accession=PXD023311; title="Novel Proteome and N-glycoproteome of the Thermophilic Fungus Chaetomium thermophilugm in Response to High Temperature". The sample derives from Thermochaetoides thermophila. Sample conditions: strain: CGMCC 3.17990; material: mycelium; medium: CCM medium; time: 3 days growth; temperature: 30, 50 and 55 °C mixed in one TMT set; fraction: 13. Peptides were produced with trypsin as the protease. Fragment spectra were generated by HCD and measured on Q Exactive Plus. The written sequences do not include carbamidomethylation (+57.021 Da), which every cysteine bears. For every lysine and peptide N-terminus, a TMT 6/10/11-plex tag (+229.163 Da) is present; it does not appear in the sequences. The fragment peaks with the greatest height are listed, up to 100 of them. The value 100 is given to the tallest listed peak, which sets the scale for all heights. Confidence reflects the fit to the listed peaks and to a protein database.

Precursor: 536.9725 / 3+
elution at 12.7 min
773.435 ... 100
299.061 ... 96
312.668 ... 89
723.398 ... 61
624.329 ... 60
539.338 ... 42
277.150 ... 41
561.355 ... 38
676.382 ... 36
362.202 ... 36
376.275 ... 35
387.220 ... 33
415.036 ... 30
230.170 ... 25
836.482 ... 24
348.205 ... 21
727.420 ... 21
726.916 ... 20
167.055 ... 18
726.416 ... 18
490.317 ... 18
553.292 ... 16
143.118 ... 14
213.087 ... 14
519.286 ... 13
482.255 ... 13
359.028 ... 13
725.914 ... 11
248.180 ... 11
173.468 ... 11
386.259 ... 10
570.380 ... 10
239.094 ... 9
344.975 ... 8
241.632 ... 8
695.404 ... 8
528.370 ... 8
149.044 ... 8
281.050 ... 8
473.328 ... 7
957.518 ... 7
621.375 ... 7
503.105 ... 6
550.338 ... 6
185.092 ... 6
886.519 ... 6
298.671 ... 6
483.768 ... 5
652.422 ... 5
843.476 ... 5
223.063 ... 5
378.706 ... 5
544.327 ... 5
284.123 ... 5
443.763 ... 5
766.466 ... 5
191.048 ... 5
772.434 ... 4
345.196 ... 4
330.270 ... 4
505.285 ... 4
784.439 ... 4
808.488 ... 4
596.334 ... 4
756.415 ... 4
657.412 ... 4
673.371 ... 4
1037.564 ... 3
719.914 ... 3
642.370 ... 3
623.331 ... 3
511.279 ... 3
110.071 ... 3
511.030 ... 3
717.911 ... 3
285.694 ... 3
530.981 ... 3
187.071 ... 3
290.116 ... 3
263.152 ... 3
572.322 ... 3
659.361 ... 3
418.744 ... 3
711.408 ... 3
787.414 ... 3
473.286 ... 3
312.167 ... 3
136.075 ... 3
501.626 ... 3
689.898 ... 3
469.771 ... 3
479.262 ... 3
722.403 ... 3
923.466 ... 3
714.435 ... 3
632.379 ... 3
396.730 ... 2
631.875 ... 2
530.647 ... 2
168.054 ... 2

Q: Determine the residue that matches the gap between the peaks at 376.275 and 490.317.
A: The separation is 114.042, consistent with asparagine (N) at residue mass 114.043.

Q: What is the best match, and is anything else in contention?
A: N(deam)HAAVLPDANK
Estimated probability: 99%

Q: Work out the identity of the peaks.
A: 110.07 (imm(H)) | 185.09 (int PD-CO) | 187.07 (int DA) | 213.09 (int PD) | 230.17 (whole tag) | 241.63 (b2++) | 277.15 (b3++) | 284.12 (int PDA) | 312.67 (b4++) | 345.20 (b1) | 362.20 (b5++) | 376.28 (y1) | 378.71 (y5-NH3++) | 387.22 (y5++) | 418.74 (b6++) | 443.76 (y6++) | 473.29 (y2-NH3) | 482.26 (b2) | 490.32 (y2) | 544.33 (y3-NH3) | 553.29 (b3) | 561.36 (y3) | 596.33 (a4) | 624.33 (b4) | 659.36 (y4-NH3) | 676.38 (y4) | 695.40 (a5) | 723.40 (b5) | 773.44 (y5) | 808.49 (a6) | 836.48 (b6) | 886.52 (y6)